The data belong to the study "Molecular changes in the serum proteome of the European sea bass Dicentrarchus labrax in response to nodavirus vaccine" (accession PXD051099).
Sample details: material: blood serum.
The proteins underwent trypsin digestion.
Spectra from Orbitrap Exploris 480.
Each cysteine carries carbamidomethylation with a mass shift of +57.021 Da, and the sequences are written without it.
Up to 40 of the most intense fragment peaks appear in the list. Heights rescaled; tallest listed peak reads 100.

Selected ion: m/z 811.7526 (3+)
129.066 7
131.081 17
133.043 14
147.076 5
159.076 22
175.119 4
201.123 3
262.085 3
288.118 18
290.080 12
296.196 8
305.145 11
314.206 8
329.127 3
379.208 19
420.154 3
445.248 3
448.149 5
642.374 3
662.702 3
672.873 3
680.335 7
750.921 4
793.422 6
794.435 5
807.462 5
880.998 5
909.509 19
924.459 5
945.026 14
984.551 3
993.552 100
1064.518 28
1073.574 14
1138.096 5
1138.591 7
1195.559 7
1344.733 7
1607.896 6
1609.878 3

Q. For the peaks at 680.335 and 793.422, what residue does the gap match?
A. Gap 113.087: leucine or isoleucine (L/I), residue mass 113.084.

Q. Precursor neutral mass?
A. Subtract 1.00728 from the m/z and multiply the result by 3: 2432.236 Da.

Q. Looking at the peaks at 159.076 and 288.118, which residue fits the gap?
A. Observed difference: 129.042. Matching residue: glutamate (E). Residue mass: 129.043.

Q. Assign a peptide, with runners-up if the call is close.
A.
1) SAECPAGFIRPPLIMLSVDGFR: firm, 99%

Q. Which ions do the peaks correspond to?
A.
| m/z | ion |
|---|---|
| 993.552 | y18²⁺ |
| 159.076 | b2 |
| 909.509 | y16²⁺ |
| 379.208 | y3 |
| 288.118 | b3 |
| 131.081 | a2 |
| 945.026 | y17²⁺ |
| 133.043 | Imm-C(cam) |
| 1073.574 | y19²⁺ |
| 290.080 | internal EC |
| 129.066 | internal AG |
| 1344.733 | y12 |
| 1138.591 | y20²⁺ 13C |
| 680.335 | y6 |
| 793.422 | y7 |
| 448.149 | b4 |
| 807.462 | y14²⁺ |
| 924.459 | y8 |
| 880.998 | y15²⁺ |
| 1138.096 | y20²⁺ |
| 750.921 | y13²⁺ |
| 175.119 | y1 |
| 201.123 | internal LS |
| 262.085 | internal EC-CO |
| 420.154 | a4 |
| 445.248 | internal IMLS |
| 642.374 | internal PAGFIR |
| 329.127 | internal CPA |
| 672.873 | y12²⁺ |
| 984.551 | y18-H2O²⁺ |

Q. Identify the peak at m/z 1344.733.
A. m/z: 1344.733 | Ion: y12 | Description: the last 12 residues (PPLIMLSVDGFR), charge 1+